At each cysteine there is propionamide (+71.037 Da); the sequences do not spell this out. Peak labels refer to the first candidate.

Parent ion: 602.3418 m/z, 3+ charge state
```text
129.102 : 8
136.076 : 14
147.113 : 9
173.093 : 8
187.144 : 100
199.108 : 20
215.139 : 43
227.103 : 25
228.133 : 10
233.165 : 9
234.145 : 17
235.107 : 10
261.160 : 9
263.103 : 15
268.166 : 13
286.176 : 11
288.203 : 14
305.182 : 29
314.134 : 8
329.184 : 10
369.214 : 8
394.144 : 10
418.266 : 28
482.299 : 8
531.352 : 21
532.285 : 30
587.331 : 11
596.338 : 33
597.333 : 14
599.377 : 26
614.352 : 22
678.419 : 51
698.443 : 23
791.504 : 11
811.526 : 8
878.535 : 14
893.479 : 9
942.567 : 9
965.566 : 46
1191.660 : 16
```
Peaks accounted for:
147.113: y1 +K
234.145: y2 +S
305.182: y3 +A
418.266: y4 +I
531.352: y5 +I
678.419: y6 +F
791.504: y7 +L
878.535: y8 +S
965.566: y9 +S
1191.660: y11 +PE
596.338: y11(2+)
215.139: b2 +TL
286.176: b3 +A
614.352: b6 +TLN
129.102: y1-H2O
587.331: y11-H2O(2+)
268.166: b3-H2O
369.214: b4-H2O
482.299: b5-H2O
187.144: a2
173.093: internal-AT
199.108: internal-PE-CO
227.103: internal-PE
228.133: internal-LN
233.165: internal-LF-CO
261.160: internal-LF
314.134: internal-PES
329.184: internal-TLN
Interpretation: TLATLNPESSLFIIASK (prob. 99%)
Chemical formula: C82H137N19O26 | Calculated monoisotopic mass: 1803.9982 Da | Error: +3.0 ppm | Explained intensity: 77% | Bond coverage: 12 of 16 | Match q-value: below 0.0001 | Residues the ladder does not order: T1-L2, T4-N6, P7-E8

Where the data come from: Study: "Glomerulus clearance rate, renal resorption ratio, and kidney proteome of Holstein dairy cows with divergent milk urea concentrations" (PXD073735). The sample under study is from Bos taurus. Protein digestion was performed with trypsin. The instrument used was Q Exactive HF.